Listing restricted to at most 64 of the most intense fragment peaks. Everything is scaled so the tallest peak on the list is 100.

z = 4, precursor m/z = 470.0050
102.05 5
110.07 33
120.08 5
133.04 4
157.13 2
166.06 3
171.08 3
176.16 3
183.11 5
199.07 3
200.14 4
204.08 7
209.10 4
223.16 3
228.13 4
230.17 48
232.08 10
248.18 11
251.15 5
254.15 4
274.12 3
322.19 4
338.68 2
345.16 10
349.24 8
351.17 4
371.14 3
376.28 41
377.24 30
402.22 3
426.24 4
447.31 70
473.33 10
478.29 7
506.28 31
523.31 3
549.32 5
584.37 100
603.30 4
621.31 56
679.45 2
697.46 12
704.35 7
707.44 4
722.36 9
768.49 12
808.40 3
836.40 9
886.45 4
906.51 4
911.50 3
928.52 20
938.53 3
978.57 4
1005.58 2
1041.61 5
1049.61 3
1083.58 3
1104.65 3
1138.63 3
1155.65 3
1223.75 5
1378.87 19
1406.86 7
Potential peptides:
#1 (+229.16)-FEDTNLC(+57.02)AIHAK(+229.16) 0.99
Elemental formula: C77[13C]8H135N19[15N]2O24S
Intensity explained: 82%
Bond coverage: 11 of 11
Residues the ladder does not order: none
Annotated peaks: imm E at 102.05; imm H at 110.07; imm F at 120.08; imm C(cam) at 133.04; NL-CO internal at 200.14; C(+57.02)A-CO internal at 204.08; HA internal at 209.10; IH-CO internal at 223.16; NL internal at 228.13; whole tag at 230.17; C(+57.02)A internal at 232.08; IH internal at 251.15; LC(+57.02) internal at 274.12; AIH internal at 322.19; LC(+57.02)A internal at 345.16; a1 at 349.24; y1 at 376.28; b1 at 377.24; y2 at 447.31; a2 at 478.29; b2 at 506.28; y3 at 584.37; b3-H2O at 603.30; b3 at 621.31; y4-H2O at 679.45; y4 at 697.46; b4-H2O at 704.35; b4 at 722.36; y5 at 768.49; a5 at 808.40; b5 at 836.40; y6-NH3 at 911.50; y6 at 928.52; y7 at 1041.61; y8-NH3 at 1138.63; y8 at 1155.65

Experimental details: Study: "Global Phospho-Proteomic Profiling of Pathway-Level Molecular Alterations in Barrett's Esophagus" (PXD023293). Taxon: Homo sapiens. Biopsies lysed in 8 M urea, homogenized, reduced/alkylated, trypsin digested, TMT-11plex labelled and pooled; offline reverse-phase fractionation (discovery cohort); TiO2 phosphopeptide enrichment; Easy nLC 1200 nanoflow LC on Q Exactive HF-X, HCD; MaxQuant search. Conditions of this sample: material: esophageal biopsy; multiplexed: Barrett's esophagus, paired adjacent normal and non-Barrett's control biopsies. The proteins had been digested by trypsin. Run on Q Exactive HF-X. Multiply charged fragments may be listed at their singly charged m/z, since the data were charge-deconvoluted.